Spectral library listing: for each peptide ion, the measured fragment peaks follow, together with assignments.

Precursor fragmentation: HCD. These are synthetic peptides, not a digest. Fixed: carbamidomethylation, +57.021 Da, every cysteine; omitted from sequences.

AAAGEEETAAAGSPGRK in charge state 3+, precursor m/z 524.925
830.354,1 b9
759.317,1 b8
751.366,8 y16 2+
743.417,2 y8
715.847,100 y15 2+
706.843,3 y15-H2O 2+
680.329,58 y14 2+
672.380,3 y7
671.324,2 y14-H2O 2+
651.818,11 y13 2+
642.813,2 y13-H2O 2+
601.342,4 y6
587.297,16 y12 2+
578.292,2 y12-H2O 2+
544.321,1 y5
522.776,6 y11 2+
518.922,3 p-H2O 3+
504.574,1
501.247,6 y16 3+
477.567,19 y15 3+
471.564,3
458.255,3 y10 2+
457.288,3 y4
407.730,1 y9 2+
400.183,1 b5
372.212,1 y8 2+
336.693,1 y7 2+
271.140,2 b4
258.109,2 internal AGE
214.119,7 b3
169.097,4
143.082,27 b2
129.066,1 internal AG
115.087,15 a2
Est. probability: 99%

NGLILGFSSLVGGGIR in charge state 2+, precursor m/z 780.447
1538.937,2
1290.232,2
1275.740,35 y13
1199.310,2
1162.655,92 y12
1162.346,3
1133.606,2
1058.505,3
1049.572,100 y11
1036.604,2
1031.569,3 y11-H2O
992.550,24 y10
956.107,2
858.700,3
846.475,3
845.484,35 y9
836.517,4
820.403,6
758.453,10 y8
747.677,2
731.406,2
671.418,5 y7
644.369,2
616.123,2
614.320,2
608.407,2
558.336,9 y6
551.321,3 b6-NH3
483.329,3
479.265,4
466.299,3
459.267,13 y5
438.229,4
429.212,3
410.238,3
402.246,2 y4
398.238,24 b4
381.215,5 b4-NH3
380.234,3
370.244,3 a4
353.219,6
332.162,3
325.149,2
285.155,99 b3
284.197,5 internal GLI
268.128,5 b3-NH3
267.144,4 b3-H2O
266.492,2
257.160,12 a3
247.144,3
243.116,7
240.134,4
227.175,4 internal LI
226.118,3
219.079,2
199.180,6 internal LI-CO
175.119,5 y1
172.071,22 b2
147.113,2
144.077,5 a2
136.075,1
129.102,1
120.080,7 immonium F
110.071,1
Est. probability: 99%

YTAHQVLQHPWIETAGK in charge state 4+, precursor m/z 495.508
901.477,21 y8
805.434,6
804.418,13 y7
745.398,5 y13-NH3 2+
743.384,4
700.341,4 b6
681.483,4
681.358,4 y12-NH3 2+
665.460,3
664.443,4
650.363,5
630.323,6
618.344,16 y6
606.332,8
600.313,4
565.382,6
561.313,4
549.306,4
545.270,6
543.288,10
537.275,6
526.263,5 internal PWIE
505.260,10 y5
500.269,4
487.252,4 y5-H2O
451.240,14 y8 2+
446.236,10
438.210,5 internal TAHQ
431.224,6
397.220,6 internal PWI
379.203,4
376.218,11 y4
365.196,4
347.131,4
310.151,8 internal TAH
284.139,15 internal PW
275.170,5 y3
272.148,5
266.123,9 internal HQ
256.143,11 internal PW-CO
249.096,5
248.113,4
237.123,10 a2
235.118,4 internal HP
234.144,4
209.103,10 internal AH
204.134,15 y2
200.139,4
192.101,15
187.107,7 y2-NH3
186.123,4 y2-H2O
175.118,6
155.093,4
147.113,14 y1
147.044,4
145.096,4
136.088,4
136.075,100 immonium Y
130.086,12 y1-NH3
129.102,22 y1-H2O
120.080,8
119.049,12
110.071,77 immonium H
102.055,4 immonium E
Est. probability: 99%